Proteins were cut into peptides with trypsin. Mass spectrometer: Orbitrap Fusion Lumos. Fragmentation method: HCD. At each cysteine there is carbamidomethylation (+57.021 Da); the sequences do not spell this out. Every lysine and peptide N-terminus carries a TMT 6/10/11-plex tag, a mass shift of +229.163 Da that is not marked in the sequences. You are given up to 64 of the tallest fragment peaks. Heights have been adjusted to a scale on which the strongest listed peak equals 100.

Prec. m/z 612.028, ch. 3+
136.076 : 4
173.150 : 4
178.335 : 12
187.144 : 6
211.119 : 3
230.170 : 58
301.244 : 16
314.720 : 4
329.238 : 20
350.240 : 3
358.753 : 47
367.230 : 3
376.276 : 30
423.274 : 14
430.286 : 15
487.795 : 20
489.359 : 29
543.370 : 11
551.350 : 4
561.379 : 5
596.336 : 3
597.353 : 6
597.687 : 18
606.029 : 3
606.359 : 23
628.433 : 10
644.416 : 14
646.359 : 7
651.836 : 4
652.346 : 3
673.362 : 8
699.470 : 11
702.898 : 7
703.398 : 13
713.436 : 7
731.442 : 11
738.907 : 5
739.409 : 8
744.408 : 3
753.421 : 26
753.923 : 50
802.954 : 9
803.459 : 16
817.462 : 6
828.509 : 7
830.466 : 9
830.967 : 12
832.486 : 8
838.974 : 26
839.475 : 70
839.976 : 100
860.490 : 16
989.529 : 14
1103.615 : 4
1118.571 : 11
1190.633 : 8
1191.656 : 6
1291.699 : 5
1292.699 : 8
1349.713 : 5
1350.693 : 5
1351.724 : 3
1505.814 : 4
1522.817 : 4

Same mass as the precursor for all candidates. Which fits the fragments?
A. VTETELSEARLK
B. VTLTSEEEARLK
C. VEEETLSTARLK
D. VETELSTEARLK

B
The number of matched b and y ions is 12 for A, 19 for B, 8 for C and 10 for D.

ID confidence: confident
Fragment ions: 376.276 (y1), 489.359 (y2), 358.753 (y4 2+), 423.274 (y5 2+), 487.795 (y6 2+), 1103.615 (y7), 1291.699 (y9), 646.359 (y9 2+), 702.898 (y10 2+), 753.421 (y11 2+), 329.238 (b1), 430.286 (b2), 543.370 (b3), 644.416 (b4), 731.442 (b5), 860.490 (b6), 989.529 (b7), 1118.571 (b8), 673.362 (b10 2+), 628.433 (y3-NH3), 314.720 (y3-NH3 2+), 699.470 (y4-NH3), 350.240 (y4-NH3 2+), 828.509 (y5-NH3), 744.408 (y11-H2O 2+), 713.436 (b5-H2O), 301.244 (a1), 606.029 (prec-H2O 3+), 606.359 (prec-NH3 3+), 230.170 (whole tag), 1292.699 (y9 isotope)